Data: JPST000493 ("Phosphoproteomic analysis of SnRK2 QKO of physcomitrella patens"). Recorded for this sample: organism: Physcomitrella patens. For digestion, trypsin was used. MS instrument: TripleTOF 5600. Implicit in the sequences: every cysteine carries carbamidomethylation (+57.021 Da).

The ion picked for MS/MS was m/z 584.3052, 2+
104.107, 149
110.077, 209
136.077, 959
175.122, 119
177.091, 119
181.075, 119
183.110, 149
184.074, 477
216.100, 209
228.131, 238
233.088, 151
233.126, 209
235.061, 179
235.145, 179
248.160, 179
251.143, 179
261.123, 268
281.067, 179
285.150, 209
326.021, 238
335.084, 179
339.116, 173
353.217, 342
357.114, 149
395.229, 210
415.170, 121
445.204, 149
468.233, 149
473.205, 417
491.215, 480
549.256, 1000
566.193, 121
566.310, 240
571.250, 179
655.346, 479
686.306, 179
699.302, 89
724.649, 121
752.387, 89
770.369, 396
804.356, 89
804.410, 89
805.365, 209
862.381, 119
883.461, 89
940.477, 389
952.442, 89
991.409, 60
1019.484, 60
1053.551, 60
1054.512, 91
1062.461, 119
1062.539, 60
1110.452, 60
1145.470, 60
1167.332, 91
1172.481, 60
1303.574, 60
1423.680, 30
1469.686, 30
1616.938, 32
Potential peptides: {"LNGLDPYFTK": "secure, 99%"}
Calculated monoisotopic mass: 1166.5972 Da
Precursor mass error: -1.1 ppm
Measured neutral mass: 1166.596 Da
Annotation: 248.160 y2, 395.229 y3, 655.346 y5, 770.369 y6, 883.461 y7, 940.477 y8, 1054.512 y9, 228.131 b2, 136.077 imm Y